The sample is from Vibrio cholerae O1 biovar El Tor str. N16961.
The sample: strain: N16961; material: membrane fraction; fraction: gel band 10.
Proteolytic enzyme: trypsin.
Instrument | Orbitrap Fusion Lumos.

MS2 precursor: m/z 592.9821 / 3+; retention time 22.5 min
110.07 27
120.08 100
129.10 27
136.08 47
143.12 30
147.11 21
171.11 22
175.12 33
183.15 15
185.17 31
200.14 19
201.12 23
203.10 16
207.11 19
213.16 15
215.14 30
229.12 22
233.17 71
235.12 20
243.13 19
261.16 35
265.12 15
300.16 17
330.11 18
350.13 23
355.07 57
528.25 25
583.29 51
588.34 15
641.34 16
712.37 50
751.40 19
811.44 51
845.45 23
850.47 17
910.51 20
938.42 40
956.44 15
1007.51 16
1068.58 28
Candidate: FLVDYAGTVVAITHDR (near certain)
Elemental formula: C81H125N21O24 | Monoisotopic mass: 1775.9206 Da | Error: +2.2 ppm | Matched intensity: 58% | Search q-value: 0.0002 | Protein match: Energy-dependent translational throttle protein EttA (ettA, Q9KU31) | Position in protein: 204-219
Fragment annotation:
immonium H: 110.07
immonium F: 120.08
immonium Y: 136.08
int. VA-CO: 143.12
int. VA: 171.11
y1: 175.12
int. LV-CO: 185.17
int. TV: 201.12
int. LV: 213.16
int. IT: 215.14
a2: 233.17
b2: 261.16
int. DYA: 350.13
y4: 528.25
y5: 641.34
y6: 712.37
y7: 811.44
y8: 910.51
y10: 1068.58